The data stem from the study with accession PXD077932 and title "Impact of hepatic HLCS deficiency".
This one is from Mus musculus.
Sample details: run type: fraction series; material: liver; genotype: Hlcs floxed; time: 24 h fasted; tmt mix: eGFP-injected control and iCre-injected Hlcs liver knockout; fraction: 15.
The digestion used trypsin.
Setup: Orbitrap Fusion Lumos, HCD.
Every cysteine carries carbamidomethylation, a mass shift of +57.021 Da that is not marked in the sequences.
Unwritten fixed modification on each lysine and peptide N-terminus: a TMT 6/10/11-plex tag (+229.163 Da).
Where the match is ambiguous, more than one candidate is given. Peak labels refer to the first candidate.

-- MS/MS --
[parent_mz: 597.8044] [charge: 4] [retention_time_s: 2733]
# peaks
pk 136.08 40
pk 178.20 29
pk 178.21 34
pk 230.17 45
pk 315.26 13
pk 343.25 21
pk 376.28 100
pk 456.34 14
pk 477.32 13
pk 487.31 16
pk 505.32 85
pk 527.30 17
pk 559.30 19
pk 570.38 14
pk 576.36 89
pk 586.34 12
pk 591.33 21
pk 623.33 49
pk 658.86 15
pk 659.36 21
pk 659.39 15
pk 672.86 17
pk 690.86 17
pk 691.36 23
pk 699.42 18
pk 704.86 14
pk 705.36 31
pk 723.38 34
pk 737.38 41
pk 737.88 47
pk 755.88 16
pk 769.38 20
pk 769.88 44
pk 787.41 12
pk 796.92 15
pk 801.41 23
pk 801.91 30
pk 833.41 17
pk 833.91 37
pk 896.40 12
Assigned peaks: 376.28 y1 +K, 505.32 y2 +E, 576.36 y3 +A, 723.38 y4 +M[Oxidation], 343.25 b1 +I, 456.34 b2 +L, 570.38 b3 +N, 699.42 b4 +E, 559.30 b7^2 +M[Oxidation]RD, 623.33 b8^2 +Q, 704.86 b9^2 +Y, 769.38 b10^2 +E, 833.41 b11^2 +Q, 487.31 y2-H2O, 659.39 y4-CH4SO, 315.26 a1, 136.08 imm(Y), 230.17 intact tag
Suggested sequence: ILNEM[Oxidation]RDQYEQM[Oxidation]AEK
Match probability: 99%
Alternatives: none close
Modifications: oxidation on M5 and oxidation on M12 | Elemental formula: C95[13C]8H168N24[15N]2O34S2 | Share of listed intensity explained: 54% | Bond coverage: 12 of 14 | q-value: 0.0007 | Residues whose order the peaks leave open: M5-D7